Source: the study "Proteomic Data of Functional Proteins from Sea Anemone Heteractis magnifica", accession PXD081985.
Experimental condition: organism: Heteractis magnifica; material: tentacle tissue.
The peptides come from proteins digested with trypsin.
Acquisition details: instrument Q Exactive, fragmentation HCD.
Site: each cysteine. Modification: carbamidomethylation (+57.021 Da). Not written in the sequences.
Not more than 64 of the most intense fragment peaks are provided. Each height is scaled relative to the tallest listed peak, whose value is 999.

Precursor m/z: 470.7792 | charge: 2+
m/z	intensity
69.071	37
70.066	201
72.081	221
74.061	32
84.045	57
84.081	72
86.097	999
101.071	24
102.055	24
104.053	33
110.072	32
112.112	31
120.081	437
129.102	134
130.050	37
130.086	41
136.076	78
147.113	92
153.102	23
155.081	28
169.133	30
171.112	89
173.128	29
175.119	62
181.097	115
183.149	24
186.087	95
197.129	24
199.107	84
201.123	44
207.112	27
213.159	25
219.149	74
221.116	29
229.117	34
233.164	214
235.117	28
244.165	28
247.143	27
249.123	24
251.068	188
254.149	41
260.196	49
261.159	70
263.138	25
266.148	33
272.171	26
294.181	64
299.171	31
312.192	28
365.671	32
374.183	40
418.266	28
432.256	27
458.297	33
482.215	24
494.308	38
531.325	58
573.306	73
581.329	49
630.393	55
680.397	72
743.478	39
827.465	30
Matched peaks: 147.113 is y1 +K | 260.196 is y2 +L | 418.266 is y4 +GT | 581.329 is y5 +Y | 680.397 is y6 +V | 827.465 is y7 +F | 261.159 is b2 +IF | 129.102 is y1-H2O | 130.086 is y1-NH3 | 201.123 is y4-NH3++ | 233.164 is a2 | 219.149 is int. FV-CO | 247.143 is int. FV | 263.138 is int. VY | 72.081 is V immonium | 74.061 is T immonium | 84.081 is K-NH3 immonium | 86.097 is L/I immonium | 120.081 is F immonium | 136.076 is Y immonium
Proposed peptide: IFVYGTLK
Reliability: possible
Also possible: LFVYGTLK (possible)
Measured neutral mass: 939.544 Da